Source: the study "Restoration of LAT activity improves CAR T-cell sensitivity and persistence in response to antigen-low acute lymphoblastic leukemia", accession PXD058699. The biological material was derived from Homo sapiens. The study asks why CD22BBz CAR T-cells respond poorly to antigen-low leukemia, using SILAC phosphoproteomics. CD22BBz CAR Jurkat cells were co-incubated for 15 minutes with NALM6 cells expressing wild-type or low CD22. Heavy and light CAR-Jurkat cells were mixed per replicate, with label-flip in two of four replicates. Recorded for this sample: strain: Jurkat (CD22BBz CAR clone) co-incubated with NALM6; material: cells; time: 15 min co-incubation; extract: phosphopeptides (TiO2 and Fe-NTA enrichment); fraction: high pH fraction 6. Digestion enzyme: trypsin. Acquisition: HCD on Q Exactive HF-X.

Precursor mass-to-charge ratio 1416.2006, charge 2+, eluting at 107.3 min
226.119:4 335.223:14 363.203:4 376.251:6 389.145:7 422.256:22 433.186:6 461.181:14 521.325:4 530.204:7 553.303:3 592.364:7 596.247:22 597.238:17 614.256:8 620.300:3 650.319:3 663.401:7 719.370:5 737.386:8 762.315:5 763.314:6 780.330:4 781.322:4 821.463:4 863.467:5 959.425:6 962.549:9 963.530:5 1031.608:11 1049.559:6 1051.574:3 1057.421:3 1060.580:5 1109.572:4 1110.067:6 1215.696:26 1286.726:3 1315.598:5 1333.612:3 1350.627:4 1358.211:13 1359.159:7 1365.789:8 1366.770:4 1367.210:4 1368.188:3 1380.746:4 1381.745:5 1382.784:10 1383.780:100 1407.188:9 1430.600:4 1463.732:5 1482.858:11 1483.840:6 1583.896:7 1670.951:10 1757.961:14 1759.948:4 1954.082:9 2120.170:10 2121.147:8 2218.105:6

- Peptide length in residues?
  Residues: 28.

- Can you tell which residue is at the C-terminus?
  Lysine, K.

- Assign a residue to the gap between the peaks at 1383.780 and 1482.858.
  With a residue mass of 99.068, valine (V) matches the gap of 99.078.

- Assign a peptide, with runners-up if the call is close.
  QPSWDPS(+79.97)PVSSTVPAPSPLSAAAVSPSK(+4.03), 99%

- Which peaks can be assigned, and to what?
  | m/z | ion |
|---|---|
| 226.119 | b2 |
| 335.223 | y3 |
| 389.145 | internal SWD |
| 422.256 | y4 |
| 461.181 | internal PS(+79.97)PV |
| 521.325 | y5 |
| 592.364 | y6 |
| 596.247 | b5-18 |
| 597.238 | b5-17 |
| 614.256 | b5 |
| 663.401 | y7 |
| 780.330 | b7-98 |
| 821.463 | y9 |
| 1031.608 | y11 |
| 1060.580 | y23-98^2+ |
| 1109.572 | y23^2+ |
| 1110.067 | y23^2+ iso1 |
| 1215.696 | y13 |
| 1286.726 | y14 |
| 1350.627 | b13-98 |
| 1366.770 | y15-17 |
| 1367.210 | prec-98^2+ |
| 1383.780 | y15 |
| 1407.188 | prec-18^2+ |
| 1430.600 | b13-18 |
| 1482.858 | y16 |
| 1583.896 | y17 |
| 1670.951 | y18 |
| 1757.961 | y19 |
| 1954.082 | y21 |
| 2120.170 | y23-98 |

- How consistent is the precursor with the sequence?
  That is an error of +4.9 ppm, since the calculated m/z is 1416.1937.